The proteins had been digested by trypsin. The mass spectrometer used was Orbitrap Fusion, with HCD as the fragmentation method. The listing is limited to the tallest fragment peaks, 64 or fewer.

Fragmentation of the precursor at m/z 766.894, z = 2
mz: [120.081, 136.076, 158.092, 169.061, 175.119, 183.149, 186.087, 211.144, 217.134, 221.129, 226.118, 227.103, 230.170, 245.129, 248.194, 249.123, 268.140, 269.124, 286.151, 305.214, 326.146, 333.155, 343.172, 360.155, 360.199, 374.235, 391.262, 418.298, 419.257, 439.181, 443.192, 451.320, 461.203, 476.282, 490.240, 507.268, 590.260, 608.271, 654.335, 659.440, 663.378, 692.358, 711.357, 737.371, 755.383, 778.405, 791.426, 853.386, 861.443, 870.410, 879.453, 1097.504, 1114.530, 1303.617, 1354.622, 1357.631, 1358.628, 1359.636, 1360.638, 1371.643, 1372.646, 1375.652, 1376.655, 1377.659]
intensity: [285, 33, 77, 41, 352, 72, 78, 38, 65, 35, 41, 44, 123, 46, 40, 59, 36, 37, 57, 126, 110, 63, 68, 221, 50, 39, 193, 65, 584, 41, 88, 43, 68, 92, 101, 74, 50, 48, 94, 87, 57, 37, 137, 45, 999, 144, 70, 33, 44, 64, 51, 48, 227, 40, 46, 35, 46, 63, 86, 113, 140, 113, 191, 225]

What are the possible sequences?
(+304.21)-NPFDTFFGQR
Probability: 0.99

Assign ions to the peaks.
F immonium 120.081, y1-NH3 158.092, y1 175.119, internal-GQ 186.087, internal-PF-CO 217.134, internal-TF-CO 221.129, internal-PF 245.129, internal-TF 249.123, y2-NH3 286.151, intact tag 305.214, internal-FGQ 333.155, y3-NH3 343.172, internal-PFD 360.155, y3 360.199, a1 391.262, b1 419.257, internal-PFDT 461.203, y4-NH3 490.240, y4 507.268, internal-PFDTF 608.271, y5 654.335, b3 663.378, y6-H2O 737.371, y6 755.383, b4 778.405, y7-NH3 853.386, b5-H2O 861.443, y7 870.410, b5 879.453, y9-NH3 1097.504, y9 1114.530

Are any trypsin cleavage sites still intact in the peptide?
There are none.

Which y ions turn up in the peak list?
y1, y3, y4, y5, y6, y7 and y9.

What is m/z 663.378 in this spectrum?
Ion b3 is the peak at m/z 663.378: the first 3 residues (NPF), charge 1+.

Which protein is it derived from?
DnaJ heat shock protein family (Hsp40) member B1 (Dnajb1, D3ZUU5), residues 226 to 235; number of other genes with the same peptide: 1.